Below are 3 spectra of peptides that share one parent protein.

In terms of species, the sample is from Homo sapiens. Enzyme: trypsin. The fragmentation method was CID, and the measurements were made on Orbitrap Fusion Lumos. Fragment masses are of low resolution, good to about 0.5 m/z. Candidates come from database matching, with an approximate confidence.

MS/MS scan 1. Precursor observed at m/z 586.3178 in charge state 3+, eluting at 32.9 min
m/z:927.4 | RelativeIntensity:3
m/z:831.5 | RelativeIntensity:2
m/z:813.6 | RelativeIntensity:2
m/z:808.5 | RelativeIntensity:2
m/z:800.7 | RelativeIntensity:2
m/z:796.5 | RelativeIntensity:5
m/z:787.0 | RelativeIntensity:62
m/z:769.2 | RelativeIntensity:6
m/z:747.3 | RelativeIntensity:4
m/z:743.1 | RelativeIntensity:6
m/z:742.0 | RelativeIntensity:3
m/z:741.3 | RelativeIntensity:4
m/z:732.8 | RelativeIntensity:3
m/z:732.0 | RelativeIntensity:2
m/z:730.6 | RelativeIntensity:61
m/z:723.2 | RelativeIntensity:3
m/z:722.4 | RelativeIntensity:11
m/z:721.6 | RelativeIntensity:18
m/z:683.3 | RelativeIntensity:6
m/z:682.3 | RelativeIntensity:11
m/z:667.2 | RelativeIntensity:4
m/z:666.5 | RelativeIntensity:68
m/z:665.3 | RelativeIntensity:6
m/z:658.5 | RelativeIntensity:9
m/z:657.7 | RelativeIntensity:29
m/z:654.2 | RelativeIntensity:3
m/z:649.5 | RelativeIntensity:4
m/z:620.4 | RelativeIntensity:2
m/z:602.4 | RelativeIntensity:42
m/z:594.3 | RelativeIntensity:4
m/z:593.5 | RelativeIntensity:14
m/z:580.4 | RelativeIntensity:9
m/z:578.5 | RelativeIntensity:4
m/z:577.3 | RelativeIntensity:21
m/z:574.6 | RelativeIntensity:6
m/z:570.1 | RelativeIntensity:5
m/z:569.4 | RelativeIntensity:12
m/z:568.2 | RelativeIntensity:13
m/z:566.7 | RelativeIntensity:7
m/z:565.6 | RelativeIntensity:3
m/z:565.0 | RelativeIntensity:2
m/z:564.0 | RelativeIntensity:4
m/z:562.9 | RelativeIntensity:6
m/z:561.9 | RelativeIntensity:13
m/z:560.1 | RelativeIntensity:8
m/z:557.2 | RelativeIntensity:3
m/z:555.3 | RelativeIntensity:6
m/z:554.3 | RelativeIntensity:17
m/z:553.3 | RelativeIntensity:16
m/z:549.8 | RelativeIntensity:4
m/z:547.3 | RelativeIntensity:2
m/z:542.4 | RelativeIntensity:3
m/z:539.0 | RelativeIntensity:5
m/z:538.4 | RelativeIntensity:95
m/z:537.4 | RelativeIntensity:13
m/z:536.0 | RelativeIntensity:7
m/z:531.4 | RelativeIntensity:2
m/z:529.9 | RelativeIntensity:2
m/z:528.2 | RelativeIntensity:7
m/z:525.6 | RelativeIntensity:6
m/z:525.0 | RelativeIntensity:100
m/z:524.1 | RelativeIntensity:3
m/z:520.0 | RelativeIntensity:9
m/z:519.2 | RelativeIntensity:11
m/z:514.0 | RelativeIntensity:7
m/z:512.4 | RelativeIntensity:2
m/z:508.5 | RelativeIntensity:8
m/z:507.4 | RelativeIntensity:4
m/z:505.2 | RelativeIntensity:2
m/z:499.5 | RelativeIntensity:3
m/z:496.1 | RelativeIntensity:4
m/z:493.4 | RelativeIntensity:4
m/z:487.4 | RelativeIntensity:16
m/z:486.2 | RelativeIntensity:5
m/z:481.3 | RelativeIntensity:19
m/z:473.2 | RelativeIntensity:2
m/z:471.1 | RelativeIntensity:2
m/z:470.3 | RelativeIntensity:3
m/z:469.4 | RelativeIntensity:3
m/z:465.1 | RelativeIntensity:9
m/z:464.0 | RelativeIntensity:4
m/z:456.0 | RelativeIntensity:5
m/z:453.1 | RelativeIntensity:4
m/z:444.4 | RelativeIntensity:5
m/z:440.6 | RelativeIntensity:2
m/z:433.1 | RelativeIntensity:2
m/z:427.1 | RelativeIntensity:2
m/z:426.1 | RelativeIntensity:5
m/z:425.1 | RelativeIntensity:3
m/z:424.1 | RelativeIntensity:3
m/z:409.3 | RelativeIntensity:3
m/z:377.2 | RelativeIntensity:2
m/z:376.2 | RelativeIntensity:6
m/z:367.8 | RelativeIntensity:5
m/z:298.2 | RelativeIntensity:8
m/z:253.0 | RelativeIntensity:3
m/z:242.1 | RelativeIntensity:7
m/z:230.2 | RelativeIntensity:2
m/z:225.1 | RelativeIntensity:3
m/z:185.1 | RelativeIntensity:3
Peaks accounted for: y(7) 2+ (538.4), y(8) 2+ (602.4), y(9) 2+ (666.5), y(10) 2+ (730.6), y(10) 3+ (487.4), y(11) 2+ (787.0), y(11) 3+ (525.0), b(2) (185.1), b(3) (298.2), b(5) (554.3), b(6) (682.3), y(8)-H2O 2+ (593.5), b(5)-NH3 (537.4), precursor-H2O 3+ (580.4), b(5) 13C (555.3), b(6) 13C (683.3)
Top hit: ALLQQQPEDDSK[TMT6plex]R
Posterior probability: 99%

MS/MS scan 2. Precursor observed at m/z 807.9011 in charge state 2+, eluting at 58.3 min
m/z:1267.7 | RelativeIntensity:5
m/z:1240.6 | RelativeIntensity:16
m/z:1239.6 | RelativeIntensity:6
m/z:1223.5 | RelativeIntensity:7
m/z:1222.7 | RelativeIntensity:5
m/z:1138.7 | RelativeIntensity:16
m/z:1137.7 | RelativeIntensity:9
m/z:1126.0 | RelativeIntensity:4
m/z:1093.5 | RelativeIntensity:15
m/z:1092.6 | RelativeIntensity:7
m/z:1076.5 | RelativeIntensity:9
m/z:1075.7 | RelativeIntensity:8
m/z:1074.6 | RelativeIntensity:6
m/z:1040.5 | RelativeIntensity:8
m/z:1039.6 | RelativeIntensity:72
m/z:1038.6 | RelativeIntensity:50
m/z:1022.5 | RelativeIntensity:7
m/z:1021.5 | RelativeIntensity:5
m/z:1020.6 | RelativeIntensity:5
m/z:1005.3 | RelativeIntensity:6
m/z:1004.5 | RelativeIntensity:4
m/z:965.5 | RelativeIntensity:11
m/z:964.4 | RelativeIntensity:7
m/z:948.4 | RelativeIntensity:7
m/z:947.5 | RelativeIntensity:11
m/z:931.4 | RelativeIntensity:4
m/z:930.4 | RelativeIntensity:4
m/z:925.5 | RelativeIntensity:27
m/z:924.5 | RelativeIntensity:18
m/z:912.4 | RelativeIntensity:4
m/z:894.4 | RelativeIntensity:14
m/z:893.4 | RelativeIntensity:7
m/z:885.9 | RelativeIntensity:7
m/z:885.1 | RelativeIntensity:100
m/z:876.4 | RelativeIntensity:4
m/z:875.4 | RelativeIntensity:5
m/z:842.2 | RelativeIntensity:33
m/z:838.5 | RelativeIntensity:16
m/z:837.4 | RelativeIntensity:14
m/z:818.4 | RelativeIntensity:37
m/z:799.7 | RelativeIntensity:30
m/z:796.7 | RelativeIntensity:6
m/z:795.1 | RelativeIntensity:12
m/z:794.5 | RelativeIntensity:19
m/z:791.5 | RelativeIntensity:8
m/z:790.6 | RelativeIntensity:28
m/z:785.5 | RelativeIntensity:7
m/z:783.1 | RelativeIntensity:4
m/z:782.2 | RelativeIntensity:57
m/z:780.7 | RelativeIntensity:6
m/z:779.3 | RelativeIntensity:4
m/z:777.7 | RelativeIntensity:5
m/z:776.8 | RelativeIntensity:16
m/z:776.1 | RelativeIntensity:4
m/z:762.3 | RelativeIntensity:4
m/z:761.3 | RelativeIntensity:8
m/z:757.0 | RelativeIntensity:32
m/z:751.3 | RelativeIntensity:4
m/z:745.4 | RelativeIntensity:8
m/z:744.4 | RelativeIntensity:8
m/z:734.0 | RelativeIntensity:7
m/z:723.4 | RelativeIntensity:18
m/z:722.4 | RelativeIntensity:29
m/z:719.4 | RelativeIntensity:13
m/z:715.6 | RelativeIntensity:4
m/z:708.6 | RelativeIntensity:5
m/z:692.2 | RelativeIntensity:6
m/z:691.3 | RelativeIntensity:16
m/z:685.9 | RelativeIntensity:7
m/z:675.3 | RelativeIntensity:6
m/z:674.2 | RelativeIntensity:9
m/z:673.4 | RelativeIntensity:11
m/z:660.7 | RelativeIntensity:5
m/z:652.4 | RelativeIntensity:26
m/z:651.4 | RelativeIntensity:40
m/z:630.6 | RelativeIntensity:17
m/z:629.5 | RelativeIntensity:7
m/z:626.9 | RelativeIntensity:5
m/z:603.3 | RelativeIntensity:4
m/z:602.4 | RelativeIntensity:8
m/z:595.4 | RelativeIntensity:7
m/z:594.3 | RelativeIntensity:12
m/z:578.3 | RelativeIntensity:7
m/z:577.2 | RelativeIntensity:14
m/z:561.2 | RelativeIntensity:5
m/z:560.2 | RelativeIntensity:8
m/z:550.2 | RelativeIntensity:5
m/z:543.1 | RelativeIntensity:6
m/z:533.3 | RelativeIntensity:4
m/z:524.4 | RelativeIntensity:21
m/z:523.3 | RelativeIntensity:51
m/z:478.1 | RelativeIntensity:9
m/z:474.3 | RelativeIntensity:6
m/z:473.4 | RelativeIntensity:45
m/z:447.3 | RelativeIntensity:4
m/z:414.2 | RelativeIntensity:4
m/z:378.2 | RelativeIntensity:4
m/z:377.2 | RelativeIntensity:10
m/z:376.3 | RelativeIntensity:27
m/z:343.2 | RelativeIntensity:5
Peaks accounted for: y(1) (376.3), y(2) (523.3), y(3) (594.3), y(4) (651.4), y(5) (722.4), y(6) (837.4), y(7) (924.5), y(8) (1038.6), y(9) (1137.7), b(4) (478.1), b(5) (577.2), b(6) (691.3), b(8) (893.4), b(9) (964.4), b(11) (1092.6), b(12) (1239.6), y(8)-H2O (1020.6), b(5)-NH3 (560.2), b(7)-NH3 (761.3), b(8)-H2O (875.4), b(9)-NH3 (947.5), b(10)-NH3 (1004.5), y(1) 13C (377.2), y(2) 13C (524.4), b(6) 13C (692.2), y(5) 13C (723.4), b(7)-NH3 13C (762.3), b(9)-NH3 13C (948.4)
Top hit: YANEVNSDAGAFK[TMT6plex]
Posterior probability: 99%

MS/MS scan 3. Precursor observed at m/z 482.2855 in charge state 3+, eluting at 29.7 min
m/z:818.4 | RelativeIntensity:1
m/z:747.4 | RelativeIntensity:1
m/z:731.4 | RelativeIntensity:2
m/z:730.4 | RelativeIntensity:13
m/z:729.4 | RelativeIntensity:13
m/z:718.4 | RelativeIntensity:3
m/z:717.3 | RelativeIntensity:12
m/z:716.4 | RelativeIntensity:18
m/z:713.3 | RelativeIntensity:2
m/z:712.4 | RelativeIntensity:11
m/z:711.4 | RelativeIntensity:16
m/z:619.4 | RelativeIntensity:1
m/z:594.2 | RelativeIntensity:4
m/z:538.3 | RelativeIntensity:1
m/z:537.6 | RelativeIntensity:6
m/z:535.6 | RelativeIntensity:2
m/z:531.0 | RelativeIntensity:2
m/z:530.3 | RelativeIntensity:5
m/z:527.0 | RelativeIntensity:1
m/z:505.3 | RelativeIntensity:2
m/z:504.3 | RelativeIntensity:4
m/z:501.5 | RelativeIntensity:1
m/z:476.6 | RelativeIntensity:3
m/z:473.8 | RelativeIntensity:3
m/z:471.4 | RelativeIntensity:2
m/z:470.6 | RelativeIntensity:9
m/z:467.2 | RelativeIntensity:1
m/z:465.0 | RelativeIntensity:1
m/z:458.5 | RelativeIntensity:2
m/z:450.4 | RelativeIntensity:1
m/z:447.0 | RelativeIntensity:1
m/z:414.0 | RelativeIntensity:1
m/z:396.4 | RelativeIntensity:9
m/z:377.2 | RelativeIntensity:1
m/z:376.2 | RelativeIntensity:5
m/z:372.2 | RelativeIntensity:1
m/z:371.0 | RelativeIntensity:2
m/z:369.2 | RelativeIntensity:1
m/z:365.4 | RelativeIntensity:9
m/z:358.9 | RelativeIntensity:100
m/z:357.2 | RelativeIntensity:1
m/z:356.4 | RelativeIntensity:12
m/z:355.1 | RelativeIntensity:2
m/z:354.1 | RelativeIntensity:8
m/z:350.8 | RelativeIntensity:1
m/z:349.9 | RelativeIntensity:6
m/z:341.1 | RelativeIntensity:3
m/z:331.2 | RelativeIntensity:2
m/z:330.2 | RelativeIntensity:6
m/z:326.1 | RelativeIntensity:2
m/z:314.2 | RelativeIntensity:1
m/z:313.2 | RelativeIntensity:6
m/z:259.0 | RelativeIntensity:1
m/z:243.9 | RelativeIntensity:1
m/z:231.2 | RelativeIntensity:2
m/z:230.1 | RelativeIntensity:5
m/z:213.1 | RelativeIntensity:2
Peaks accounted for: y(1) (376.2), y(2) (504.3), y(4) (716.4), y(4) 2+ (358.9), y(5) 2+ (537.6), y(6) 2+ (594.2), y(6) 3+ (396.4), b(4) (729.4), b(4) 2+ (365.4), y(4)-H2O 2+ (349.9), b(3)-H2O (354.1), b(4)-H2O (711.4), b(4)-H2O 2+ (356.4), b(3)-H2O 13C (355.1), y(1) 13C (377.2)
Top hit: EELK[TMT6plex]PDQK[TMT6plex]
Posterior probability: 99%

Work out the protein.
Signal recognition particle subunit SRP68 (SRP68, Q9UHB9).

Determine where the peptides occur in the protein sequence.
EELKPDQK (353-360), ALLQQQPEDDSKR (405-417), YANEVNSDAGAFK (492-504).

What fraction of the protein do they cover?
Coverage 5% (34/627 residues).